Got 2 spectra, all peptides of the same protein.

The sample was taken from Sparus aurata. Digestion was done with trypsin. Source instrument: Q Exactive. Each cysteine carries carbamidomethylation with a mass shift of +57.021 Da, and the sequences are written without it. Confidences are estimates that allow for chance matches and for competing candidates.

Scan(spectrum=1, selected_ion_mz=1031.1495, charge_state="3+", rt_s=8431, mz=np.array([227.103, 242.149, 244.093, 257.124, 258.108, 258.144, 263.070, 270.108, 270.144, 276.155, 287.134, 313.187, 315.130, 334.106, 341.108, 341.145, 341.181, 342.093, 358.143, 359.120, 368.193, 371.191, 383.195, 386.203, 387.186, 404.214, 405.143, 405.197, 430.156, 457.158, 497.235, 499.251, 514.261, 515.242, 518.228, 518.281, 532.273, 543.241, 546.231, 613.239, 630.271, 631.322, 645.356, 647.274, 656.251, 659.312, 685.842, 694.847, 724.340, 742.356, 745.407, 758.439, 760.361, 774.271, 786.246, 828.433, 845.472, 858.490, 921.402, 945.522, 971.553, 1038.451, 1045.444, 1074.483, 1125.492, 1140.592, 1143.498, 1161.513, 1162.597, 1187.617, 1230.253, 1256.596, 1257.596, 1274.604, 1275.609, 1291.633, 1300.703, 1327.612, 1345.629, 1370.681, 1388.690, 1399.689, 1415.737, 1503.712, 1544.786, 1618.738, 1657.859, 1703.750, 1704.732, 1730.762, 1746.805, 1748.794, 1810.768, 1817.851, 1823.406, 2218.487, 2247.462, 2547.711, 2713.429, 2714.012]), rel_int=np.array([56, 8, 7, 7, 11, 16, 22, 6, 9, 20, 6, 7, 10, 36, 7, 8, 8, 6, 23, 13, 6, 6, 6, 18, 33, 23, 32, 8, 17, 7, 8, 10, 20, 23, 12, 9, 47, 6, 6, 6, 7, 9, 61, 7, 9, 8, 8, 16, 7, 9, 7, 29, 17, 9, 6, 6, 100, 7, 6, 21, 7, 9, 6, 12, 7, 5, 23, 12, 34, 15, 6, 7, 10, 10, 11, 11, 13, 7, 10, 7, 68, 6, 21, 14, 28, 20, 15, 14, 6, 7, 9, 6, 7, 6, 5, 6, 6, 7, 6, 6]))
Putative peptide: LSSAGGWTGQESLAQDDPEMWSLLQQEK
Estimated probability: 0.99
Peak labels: 227.103 int. PE, 242.149 int. LQ, 244.093 int. QD, 257.124 int. QQ, 258.108 int. QE, 258.144 y2-H2O, 270.144 b3-H2O, 276.155 y2, 287.134 int. TGQ, 313.187 int. LAQ, 315.130 int. GQE, 341.181 b4-H2O, 358.143 int. PEM, 359.120 int. QDD, 386.203 y3-H2O, 387.186 y3-NH3, 404.214 y3, 430.156 int. AQDD, 457.158 int. DDPE, 499.251 int. LQQE, 514.261 y4-H2O, 515.242 y4-NH3, 532.273 y4, 631.322 a7, 645.356 y5, 659.312 b7, 685.842 y11-H2O(2+), 694.847 y11(2+), 742.356 b8-H2O, 758.439 y6, 760.361 b8, 845.472 y7, 1074.483 b11, 1143.498 b12-H2O, 1161.513 b12, 1162.597 y9, 1256.596 b13-H2O, 1257.596 b13-H2O M+1, 1274.604 b13, 1275.609 b13 M+1, 1291.633 y10, 1345.629 b14, 1370.681 y11-H2O, 1388.690 y11, 1503.712 y12, 1618.738 y13, 1703.750 b17, 1746.805 y14, 1817.851 y15

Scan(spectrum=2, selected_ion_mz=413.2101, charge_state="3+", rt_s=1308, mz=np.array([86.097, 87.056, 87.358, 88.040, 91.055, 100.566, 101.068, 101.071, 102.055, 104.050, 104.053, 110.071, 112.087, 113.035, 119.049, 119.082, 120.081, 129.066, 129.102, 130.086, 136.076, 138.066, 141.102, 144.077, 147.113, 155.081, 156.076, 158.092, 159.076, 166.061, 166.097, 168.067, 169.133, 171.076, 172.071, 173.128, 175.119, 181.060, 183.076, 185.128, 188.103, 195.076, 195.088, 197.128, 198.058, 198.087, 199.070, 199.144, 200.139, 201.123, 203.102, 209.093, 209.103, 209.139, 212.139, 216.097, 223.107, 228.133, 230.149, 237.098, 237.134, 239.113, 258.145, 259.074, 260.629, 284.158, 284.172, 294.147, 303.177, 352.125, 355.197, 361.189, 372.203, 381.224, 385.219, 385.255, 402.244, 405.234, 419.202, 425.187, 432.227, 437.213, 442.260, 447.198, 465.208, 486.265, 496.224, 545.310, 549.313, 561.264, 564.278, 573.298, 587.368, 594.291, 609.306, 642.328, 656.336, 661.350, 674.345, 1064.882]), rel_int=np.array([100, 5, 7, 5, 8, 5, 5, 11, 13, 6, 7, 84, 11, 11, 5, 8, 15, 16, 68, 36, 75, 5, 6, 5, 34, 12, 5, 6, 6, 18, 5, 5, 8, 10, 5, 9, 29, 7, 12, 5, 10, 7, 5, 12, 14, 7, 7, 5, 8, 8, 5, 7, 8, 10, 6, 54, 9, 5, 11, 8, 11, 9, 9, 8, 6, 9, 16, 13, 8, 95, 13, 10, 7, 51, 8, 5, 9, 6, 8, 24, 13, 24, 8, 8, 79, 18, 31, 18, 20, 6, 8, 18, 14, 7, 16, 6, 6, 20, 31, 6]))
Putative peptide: (fo)-HADLVTSTTHK
Estimated probability: 0.90
Peak labels: 86.097 L/I immonium, 88.040 D immonium, 110.071 H immonium, 129.102 y1-H2O, 130.086 y1-NH3, 138.066 a1, 147.113 y1, 166.061 b1, 209.103 a2, 237.098 b2, 284.172 y2, 352.125 b3, 385.219 y3, 437.213 a4, 447.198 b4-H2O, 465.208 b4, 486.265 y4, 564.278 b5, 573.298 y5, 656.336 y6-H2O, 674.345 y6

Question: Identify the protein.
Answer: Serine hydroxymethyltransferase (SHMT2, A0A671VP96).

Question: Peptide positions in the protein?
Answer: LSSAGGWTGQESLAQDDPEMWSLLQQEK (84-111), HADLVTSTTHK (317-327).

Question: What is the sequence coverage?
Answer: Coverage = 39/550 residues = 7%.